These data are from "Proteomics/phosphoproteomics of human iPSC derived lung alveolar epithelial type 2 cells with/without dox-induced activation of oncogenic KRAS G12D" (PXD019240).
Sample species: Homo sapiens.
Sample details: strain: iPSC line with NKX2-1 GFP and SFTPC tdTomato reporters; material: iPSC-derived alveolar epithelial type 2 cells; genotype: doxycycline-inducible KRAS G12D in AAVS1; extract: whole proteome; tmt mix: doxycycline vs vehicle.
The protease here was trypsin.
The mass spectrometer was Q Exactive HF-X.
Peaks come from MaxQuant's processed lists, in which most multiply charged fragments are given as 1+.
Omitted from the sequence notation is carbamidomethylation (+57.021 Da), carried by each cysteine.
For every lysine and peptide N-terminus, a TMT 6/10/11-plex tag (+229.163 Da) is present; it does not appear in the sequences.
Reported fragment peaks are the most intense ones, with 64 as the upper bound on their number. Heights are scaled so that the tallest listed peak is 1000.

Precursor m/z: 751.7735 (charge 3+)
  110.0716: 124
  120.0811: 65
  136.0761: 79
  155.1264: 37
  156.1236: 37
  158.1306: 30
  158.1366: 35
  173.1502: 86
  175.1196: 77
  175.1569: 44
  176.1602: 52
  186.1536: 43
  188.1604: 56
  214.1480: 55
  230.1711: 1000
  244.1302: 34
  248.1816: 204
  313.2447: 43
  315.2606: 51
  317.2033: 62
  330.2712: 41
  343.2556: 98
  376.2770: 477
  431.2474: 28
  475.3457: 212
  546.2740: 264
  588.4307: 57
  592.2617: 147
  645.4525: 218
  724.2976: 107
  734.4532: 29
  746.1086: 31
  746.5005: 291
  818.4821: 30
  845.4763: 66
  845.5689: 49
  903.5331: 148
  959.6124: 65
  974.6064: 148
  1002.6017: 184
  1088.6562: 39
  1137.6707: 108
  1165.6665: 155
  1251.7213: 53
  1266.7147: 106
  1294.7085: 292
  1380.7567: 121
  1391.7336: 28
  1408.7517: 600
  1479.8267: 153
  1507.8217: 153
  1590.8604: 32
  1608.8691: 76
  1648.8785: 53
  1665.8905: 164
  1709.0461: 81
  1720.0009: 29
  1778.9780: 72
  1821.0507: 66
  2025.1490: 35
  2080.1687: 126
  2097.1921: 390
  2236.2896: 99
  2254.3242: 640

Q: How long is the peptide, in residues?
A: 14 residues.

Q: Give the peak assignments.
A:
cleaved tag	230.1711
b8	1408.7517
y1	376.2770
b7	1294.7085
y5	746.5005
b3	546.2740
y4	645.4525
y2	475.3457
b5	1002.6017
b11	1665.8905
b6	1165.6665
a9	1479.8267
b9	1507.8217
a5	974.6064
b4	903.5331
a8	1380.7567
a6	1137.6707
a7	1266.7147
imm. Y	136.0761
b10	1608.8691
b12	1778.9780
y7	959.6124
b1	317.2033
y3	588.4307
y9	1251.7213
b11-NH3	1648.8785
y6	845.5689
y8	1088.6562
b10-H2O	1590.8604
b2	431.2474
b8-NH3	1391.7336

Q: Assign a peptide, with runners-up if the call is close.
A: SNDKVYENVTGLVK (prob. 0.99)